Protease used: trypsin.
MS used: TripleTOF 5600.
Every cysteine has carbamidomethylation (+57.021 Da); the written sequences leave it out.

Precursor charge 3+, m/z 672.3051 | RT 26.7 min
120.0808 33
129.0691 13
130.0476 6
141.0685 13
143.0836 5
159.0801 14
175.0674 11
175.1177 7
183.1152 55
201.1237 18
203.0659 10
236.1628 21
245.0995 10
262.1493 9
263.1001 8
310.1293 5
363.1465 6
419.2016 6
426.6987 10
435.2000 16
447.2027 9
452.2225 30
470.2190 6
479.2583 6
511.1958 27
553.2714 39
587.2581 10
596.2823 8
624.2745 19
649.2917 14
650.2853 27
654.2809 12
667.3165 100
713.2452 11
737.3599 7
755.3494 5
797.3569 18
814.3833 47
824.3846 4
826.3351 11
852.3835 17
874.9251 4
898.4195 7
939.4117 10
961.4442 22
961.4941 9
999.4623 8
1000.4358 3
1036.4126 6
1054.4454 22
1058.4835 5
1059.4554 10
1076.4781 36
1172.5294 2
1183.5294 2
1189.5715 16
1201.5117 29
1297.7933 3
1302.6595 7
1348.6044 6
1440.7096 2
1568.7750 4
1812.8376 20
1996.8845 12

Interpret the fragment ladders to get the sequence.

Since the precursor at m/z 672.3051 has charge 3+, its neutral mass is 2013.893 Da.

y ladder from the C-terminus, baseline water + proton = 19.018:
y1 175.1177: +156.0999 = R
y2 262.1493: +87.0316 = S
y3 452.2225: +190.0732 = W(+3.99)
y4 553.2714: +101.0489 = T
y5 667.3165: +114.0451 = N
y6 814.3833: +147.0668 = F
y7 961.4442: +147.0609 = F
y8 1076.4781: +115.0339 = D
y9 1189.5715: +113.0934 = L/I
y10 1302.6595: +113.0880 = L/I
y12 1568.7750: +266.1155 = a gap, perhaps E + H
Delta mass, final y ion to intact peptide (MH+): 446.13 = a gap, not read here

b series, N-terminal residue first, counted from a proton (1.007):
b2 203.0659: +202.0586 = a gap, perhaps A + M, or D + S
b? 713.2452: +510.1793 = a gap, not read here
b? 826.3351: +113.0899 = L/I
b? 939.4117: +113.0766 = L/I
b? 1054.4454: +115.0337 = D
b? 1201.5117: +147.0663 = F

Between the cleavages of b 203.0659 and y 1568.7750, by the precursor mass: 244.07 = a gap, perhaps D + E

That gives (202.0586 Da)(244.07 Da)(266.1155 Da)LLDFFNTW(kyn)SR; these steps do not settle the rest. Mass does not tell L from I, so L stands for either.

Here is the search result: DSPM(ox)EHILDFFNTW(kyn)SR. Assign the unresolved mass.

DS weighs 202.059, for the gap of 202.0586.
PM(ox) weighs 244.088, for the gap of 244.07.
EH weighs 266.102, for the gap of 266.1155.
Whole peptide: calculated 2013.889 Da, measured 2013.893.

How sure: 85%
Fragment assignments: 175.1177 -> y1 | 262.1493 -> y2 | 452.2225 -> y3 | 553.2714 -> y4 | 667.3165 -> y5 | 814.3833 -> y6 | 961.4442 -> y7 | 1076.4781 -> y8 | 1189.5715 -> y9 | 1302.6595 -> y10 | 1568.7750 -> y12 | 1812.8376 -> y14 | 203.0659 -> b2 | 713.2452 -> b6 | 826.3351 -> b7 | 939.4117 -> b8 | 470.2190 -> b8++ | 1054.4454 -> b9 | 1201.5117 -> b10 | 1348.6044 -> b11 | 435.2000 -> y3-NH3 | 650.2853 -> y5-NH3 | 797.3569 -> y6-NH3 | 1058.4835 -> y8-H2O | 1059.4554 -> y8-NH3 | 1172.5294 -> y9-NH3 | 898.4195 -> y14-NH3++ | 1183.5294 -> b10-H2O | 263.1001 -> DF internal | 479.2583 -> HILD internal | 511.1958 -> PM(ox)EH internal | 737.3599 -> PM(ox)EHIL internal | 120.0808 -> immonium F